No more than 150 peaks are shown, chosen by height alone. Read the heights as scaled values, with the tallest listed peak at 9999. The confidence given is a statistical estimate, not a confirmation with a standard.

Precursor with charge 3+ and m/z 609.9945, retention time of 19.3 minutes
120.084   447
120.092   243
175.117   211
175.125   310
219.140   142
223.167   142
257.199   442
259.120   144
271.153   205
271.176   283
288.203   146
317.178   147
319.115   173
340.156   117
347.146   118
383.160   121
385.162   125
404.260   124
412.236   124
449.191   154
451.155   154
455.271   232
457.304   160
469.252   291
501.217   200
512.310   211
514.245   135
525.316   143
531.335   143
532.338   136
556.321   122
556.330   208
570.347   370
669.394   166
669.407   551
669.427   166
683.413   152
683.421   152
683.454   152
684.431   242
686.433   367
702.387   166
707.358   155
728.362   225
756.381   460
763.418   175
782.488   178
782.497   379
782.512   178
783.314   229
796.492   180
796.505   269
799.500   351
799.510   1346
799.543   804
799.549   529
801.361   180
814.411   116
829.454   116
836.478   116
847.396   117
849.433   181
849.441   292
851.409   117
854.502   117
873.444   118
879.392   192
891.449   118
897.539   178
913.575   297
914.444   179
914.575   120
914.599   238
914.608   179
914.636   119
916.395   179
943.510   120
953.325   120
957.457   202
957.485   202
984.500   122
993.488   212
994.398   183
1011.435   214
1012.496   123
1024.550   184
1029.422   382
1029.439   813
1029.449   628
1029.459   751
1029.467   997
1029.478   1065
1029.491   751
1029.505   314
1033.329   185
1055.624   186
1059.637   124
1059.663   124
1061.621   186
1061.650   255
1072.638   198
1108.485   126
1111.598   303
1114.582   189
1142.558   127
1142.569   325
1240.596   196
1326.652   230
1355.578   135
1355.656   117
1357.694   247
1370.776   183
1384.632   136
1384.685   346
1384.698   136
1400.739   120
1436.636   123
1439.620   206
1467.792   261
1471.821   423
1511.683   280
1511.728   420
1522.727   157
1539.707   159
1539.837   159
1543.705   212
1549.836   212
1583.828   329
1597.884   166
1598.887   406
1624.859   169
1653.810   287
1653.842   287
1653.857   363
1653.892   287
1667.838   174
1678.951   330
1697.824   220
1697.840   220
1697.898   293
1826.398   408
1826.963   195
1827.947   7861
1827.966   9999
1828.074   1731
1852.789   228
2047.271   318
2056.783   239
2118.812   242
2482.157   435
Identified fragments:
- y1 +R, 175.117
- y2 +L, 288.203
- y5 +LER, 686.433
- y6 +L, 799.510
- y9 +ASD, 1072.638
- y12 +RNE, 1471.821
- b6, 756.381
- b8 +AS, 914.444
- b9 +D, 1029.459
- b10 +L, 1142.569
- b12 +LE, 1384.685
- b14 +RL, 1653.857
- y2-NH3, 271.176
- y4-NH3, 556.330
- y5-NH3, 669.407
- y6-NH3, 782.488
- y7-NH3, 897.539
- y9-NH3, 1055.624
- y13-NH3, 1583.828
- y14-NH3, 1697.840
- y14-NH3²⁺, 849.433
- b3-NH3, 340.156
- b9-H2O, 1011.435
- b13-H2O, 1522.727
- prec, 1827.966
Match: LNERNEASDLLERLR
P(correct): 90%
Modified residues: none
Chemical formula: C75H130N26O27
Theoretical neutral mass: 1826.9599 Da
Matched intensity: 32%
Protein: Low affinity immunoglobulin epsilon Fc receptor (FCER2, P06734)
Residues the ladder does not order: L1-E3, R4-E6, A7-S8, L11-E12

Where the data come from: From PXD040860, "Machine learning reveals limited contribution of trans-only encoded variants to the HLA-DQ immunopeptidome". The sample analysed here came from Homo sapiens. These peptides were analyzed without prior protease digestion. Instrument used: TripleTOF 5600.